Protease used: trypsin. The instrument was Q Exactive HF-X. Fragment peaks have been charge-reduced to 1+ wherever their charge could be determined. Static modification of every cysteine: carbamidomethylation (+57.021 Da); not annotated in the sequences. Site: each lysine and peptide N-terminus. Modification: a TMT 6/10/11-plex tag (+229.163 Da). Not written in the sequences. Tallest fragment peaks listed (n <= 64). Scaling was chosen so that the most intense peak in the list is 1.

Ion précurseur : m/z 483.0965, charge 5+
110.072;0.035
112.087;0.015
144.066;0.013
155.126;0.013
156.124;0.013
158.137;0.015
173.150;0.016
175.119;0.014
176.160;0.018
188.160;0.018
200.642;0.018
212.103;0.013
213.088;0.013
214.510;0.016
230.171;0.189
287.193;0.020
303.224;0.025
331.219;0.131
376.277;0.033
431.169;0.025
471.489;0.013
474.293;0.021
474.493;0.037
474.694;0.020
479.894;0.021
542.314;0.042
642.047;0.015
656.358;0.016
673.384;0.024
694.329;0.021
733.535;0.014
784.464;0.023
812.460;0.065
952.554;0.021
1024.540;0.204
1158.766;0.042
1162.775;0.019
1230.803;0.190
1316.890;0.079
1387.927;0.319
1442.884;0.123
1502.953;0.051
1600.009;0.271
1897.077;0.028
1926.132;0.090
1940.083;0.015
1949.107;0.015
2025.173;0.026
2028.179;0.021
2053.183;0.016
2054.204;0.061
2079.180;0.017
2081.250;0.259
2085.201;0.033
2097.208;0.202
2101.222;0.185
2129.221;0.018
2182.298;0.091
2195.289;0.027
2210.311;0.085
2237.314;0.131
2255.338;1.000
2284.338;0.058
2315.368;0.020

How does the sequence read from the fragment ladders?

The precursor appears at m/z 483.0965 with charge 5+; its neutral mass is 2410.446 Da.

From the C-terminus, the y series, with water plus one proton (19.018) as its origin:
y1 376.277: +357.259 = K(+229.16)
y2 733.535: +357.258 = K(+229.16)
y? 1316.890: +583.355 = a gap, not read here
y? 1387.927: +71.037 = A
y? 1502.953: +115.026 = D
y? 1600.009: +97.056 = P
y? 2081.250: +481.241 = a gap, not read here
Last y ion to MH+: 330.20 = T with the terminal +229.16

b ladder, starting at 1.007 for a proton, read from the N-terminus:
b1 331.219: +330.212 = T with the terminal +229.16
b3 542.314: +211.095 = a gap that could be N + P
b4 656.358: +114.044 = N
b5 812.460: +156.102 = R
b7 1024.540: +212.080 = a gap that could be D + P

Reading, N- to C-terminus: T{211.095}NRPDA{583.355}KK (unresolved stretches are given as masses).

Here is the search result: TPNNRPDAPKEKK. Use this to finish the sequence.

Gap 211.095 -> PN (211.096)
Gap 583.355 -> PK[+229.1629]E (583.353)
Total: 2410.447 Da calculated, 2410.446 Da from the precursor.

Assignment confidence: 99%
Peak identities:
112.087  R-NH3 immonium
230.171  whole tag
303.224  a(1)
331.219  b(1)
376.277  y(1)
542.314  b(3)
656.358  b(4)
694.329  int PNNRPD
733.535  y(2)
784.464  a(5)
812.460  b(5)
1024.540  b(7)
1316.890  y(5)
1387.927  y(6)
1502.953  y(7)
1600.009  y(8)
2081.250  y(12)